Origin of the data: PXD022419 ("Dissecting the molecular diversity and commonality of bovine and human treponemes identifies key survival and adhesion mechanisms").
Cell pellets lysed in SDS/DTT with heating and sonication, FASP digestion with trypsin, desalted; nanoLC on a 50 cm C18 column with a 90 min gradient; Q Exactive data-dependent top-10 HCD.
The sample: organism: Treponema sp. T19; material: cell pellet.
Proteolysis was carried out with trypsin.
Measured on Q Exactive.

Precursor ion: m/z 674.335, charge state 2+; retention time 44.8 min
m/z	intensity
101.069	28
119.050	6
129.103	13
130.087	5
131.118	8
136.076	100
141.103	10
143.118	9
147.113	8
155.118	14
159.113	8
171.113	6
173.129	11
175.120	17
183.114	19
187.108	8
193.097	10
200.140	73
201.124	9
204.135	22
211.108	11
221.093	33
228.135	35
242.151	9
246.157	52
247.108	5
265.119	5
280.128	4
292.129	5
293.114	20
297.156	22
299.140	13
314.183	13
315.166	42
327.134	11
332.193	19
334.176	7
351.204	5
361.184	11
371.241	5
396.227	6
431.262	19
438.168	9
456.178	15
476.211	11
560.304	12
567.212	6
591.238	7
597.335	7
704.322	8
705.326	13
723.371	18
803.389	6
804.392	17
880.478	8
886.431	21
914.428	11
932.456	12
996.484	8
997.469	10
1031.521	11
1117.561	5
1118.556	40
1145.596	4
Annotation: 147.11 -> y1, 204.14 -> y2, 332.19 -> y3, 431.26 -> y4, 560.30 -> y5, 723.37 -> y6, 886.43 -> y7, 221.09 -> b2, 334.18 -> b3, 129.10 -> y1-H2O, 130.09 -> y1-NH3, 187.11 -> y2-NH3, 314.18 -> y3-H2O, 315.17 -> y3-NH3, 996.48 -> y8-H2O, 997.47 -> y8-NH3, 193.10 -> a2, 438.17 -> internal YYE-H2O, 456.18 -> internal YYE, 136.08 -> Y immonium
Assignment: YGLQYYEVQGK
Assignment confidence: confident
Other candidates: none close
PTMs: none | Theoretical neutral mass: 1346.6507 Da | Matched intensity: 39% | Cleavages seen: 9 of 10 | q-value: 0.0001 | Protein: Protein GrpE (grpE, A0AA87NVC7) | Neutral mass: 1346.655 Da | Order taken from the database: Y1-G2
Apparently also in the isolation window: NISVQVIDDDAR (2+), giving 175.12 -> y1, 228.14 -> b2, 246.16 -> y2, 361.18 -> y3, 476.21 -> y4, 591.24 -> y5, 704.32 -> y6, 803.39 -> y7